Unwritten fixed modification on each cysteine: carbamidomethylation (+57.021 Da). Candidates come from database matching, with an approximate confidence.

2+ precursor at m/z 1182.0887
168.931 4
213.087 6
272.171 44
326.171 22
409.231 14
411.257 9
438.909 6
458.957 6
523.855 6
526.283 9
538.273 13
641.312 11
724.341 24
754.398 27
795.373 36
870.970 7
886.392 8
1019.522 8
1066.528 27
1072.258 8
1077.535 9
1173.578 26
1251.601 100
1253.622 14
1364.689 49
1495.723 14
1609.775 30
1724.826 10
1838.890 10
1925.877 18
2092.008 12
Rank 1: LPDLSLDNMIGQSAIAGEEHPR
ID confidence: 0.99
Formula: C100H163N29O35S | Monoisotopic mass: 2362.1587 Da | Precursor error: +1.8 ppm | Share of listed intensity explained: 79% | Protein's organism: Homo sapiens | Observed mass: 2362.163 Da
Fragment matches: [(213.087, "int(PD)"), (272.171, "y2"), (326.171, "b3"), (409.231, "y3"), (526.283, "b5"), (538.273, "y4"), (641.312, "int(PDLSLD)"), (724.341, "y6"), (754.398, "b7"), (795.373, "y7"), (1066.528, "y10"), (1173.578, "prec-NH3 2+"), (1251.601, "y12"), (1364.689, "y13"), (1495.723, "y14"), (1609.775, "y15"), (2092.008, "b20")]

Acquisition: Sample: Homo sapiens. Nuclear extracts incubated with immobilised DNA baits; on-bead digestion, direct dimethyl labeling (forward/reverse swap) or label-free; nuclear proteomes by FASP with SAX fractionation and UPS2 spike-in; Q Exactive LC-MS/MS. Sample conditions: material: peripheral blood mononuclear cell nuclear extract; treatment: none (nuclear proteome); extract: nuclear extract, FASP digest; method: label-free, SAX fractionation; fraction: SAX pH 4. Proteolytic enzyme: trypsin. Fragmentation type: HCD.